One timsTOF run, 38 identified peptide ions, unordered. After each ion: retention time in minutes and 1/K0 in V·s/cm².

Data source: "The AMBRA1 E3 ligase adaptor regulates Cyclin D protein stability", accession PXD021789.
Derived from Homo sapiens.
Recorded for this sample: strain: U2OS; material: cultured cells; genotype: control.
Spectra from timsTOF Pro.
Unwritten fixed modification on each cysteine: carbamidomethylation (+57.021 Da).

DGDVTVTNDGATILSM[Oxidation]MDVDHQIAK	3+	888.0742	25.2	1.086
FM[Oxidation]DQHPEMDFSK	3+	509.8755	13.0	0.874
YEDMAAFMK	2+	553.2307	18.5	0.883
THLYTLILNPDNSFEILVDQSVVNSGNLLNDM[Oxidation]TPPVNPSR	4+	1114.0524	38.8	1.051
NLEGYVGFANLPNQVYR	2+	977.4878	26.3	1.167
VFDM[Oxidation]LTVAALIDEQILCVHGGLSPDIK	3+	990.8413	39.0	1.208
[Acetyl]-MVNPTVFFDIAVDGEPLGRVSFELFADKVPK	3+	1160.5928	46.4	1.205
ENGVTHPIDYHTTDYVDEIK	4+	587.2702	18.1	0.900
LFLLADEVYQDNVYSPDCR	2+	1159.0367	28.6	1.260
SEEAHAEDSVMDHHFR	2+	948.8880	10.0	1.155
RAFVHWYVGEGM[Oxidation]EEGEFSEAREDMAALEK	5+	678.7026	24.0	0.949
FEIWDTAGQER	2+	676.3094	19.9	0.952
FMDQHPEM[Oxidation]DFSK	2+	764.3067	11.5	1.021
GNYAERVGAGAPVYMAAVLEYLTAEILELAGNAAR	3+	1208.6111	47.1	1.169
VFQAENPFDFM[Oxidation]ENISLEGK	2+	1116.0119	28.5	1.246
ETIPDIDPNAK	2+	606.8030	15.4	0.927
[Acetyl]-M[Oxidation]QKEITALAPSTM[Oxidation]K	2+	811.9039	14.5	1.072
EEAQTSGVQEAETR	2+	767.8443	5.9	1.010
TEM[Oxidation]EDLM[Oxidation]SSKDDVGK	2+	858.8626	6.2	1.064
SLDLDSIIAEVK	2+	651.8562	30.3	1.005
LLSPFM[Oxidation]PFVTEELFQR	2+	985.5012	35.9	1.175
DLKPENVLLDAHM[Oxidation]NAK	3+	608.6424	17.4	0.930
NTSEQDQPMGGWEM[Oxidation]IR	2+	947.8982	18.3	1.103
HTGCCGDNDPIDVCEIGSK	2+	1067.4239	15.0	1.167
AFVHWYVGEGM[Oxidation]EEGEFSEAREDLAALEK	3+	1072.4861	27.7	1.110
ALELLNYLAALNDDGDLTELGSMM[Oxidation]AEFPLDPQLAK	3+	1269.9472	44.5	1.184
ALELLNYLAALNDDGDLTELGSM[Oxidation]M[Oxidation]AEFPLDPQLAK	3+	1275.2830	42.6	1.189
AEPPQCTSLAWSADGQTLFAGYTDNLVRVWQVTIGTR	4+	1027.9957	41.4	1.170
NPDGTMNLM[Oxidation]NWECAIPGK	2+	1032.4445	24.8	1.192
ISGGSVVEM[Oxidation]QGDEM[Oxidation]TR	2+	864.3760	9.1	1.042
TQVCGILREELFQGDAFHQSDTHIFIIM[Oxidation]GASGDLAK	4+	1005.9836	29.8	1.127
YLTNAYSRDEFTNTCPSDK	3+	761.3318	14.9	0.926
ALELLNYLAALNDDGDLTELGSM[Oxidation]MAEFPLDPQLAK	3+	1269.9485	44.4	1.184
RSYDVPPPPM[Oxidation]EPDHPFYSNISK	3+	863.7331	18.1	0.973
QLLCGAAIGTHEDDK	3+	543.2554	13.1	0.877
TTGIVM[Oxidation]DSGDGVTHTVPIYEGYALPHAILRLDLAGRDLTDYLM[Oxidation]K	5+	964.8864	34.4	1.164
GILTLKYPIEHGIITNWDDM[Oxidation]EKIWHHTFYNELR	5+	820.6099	29.3	1.059
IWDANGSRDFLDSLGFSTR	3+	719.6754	29.1	0.912